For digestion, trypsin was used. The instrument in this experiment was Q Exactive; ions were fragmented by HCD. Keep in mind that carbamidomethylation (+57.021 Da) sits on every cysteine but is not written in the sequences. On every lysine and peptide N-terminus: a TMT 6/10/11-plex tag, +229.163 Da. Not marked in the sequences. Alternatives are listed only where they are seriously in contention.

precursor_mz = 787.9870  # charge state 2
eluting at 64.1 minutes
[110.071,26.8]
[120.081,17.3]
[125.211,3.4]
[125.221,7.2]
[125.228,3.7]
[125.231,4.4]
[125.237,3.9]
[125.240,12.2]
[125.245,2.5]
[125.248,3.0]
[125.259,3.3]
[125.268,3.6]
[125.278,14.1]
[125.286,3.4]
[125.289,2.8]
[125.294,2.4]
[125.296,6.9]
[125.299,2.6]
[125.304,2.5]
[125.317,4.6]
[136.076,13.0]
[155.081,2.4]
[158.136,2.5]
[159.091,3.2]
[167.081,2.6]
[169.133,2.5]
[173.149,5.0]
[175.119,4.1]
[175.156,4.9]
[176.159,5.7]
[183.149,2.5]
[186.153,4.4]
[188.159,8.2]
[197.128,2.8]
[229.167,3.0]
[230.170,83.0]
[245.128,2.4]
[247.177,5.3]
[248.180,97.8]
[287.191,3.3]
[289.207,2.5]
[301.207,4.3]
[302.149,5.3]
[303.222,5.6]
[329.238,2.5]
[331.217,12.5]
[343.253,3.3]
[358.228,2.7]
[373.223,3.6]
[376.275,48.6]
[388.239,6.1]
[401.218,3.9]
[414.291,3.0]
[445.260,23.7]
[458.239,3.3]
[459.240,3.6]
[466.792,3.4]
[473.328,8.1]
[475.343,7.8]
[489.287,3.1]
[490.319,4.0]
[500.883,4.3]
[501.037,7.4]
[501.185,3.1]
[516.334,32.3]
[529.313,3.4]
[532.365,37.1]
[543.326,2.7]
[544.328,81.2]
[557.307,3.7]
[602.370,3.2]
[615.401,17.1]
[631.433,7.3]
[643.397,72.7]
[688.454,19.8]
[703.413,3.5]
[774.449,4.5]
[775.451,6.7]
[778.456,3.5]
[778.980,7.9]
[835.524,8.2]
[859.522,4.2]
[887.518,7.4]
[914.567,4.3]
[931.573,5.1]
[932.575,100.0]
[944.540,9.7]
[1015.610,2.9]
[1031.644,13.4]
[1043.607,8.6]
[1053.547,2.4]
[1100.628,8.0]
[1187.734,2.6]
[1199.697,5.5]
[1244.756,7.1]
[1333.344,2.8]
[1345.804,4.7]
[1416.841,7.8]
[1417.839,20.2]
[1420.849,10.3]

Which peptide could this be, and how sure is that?
TGGVVPFGVGVK - very high

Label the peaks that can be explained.
imm(F) at 120.081 | internal VP-CO at 169.133 | internal VP at 197.128 | cleaved tag at 230.170 | internal PF at 245.128 | internal PFG at 302.149 | a1 at 303.222 | b1 at 331.217 | y1 at 376.275 | b2 at 388.239 | internal VPFG at 401.218 | b3 at 445.260 | internal PFGVG at 458.239 | y7++ at 466.792 | y2 at 475.343 | a4 at 516.334 | y3 at 532.365 | b4 at 544.328 | internal PFGVGV at 557.307 | a5 at 615.401 | y4 at 631.433 | b5 at 643.397 | y5 at 688.454 | precursor-H2O++ at 778.980 | y6 at 835.524 | a7 at 859.522 | b7 at 887.518 | y7 at 932.575 | b8 at 944.540 | a9 at 1015.610 | y8 at 1031.644 | b9 at 1043.607 | b10 at 1100.628 | y10 at 1187.734 | b11 at 1199.697 | y11 at 1244.756

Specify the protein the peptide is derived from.
Collagen type VI alpha 3 chain (COL6A3, A0A8C5FDT2), residues 982 to 993.

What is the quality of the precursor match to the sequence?
By calculation the m/z is 787.9872, which means an error of -0.2 ppm.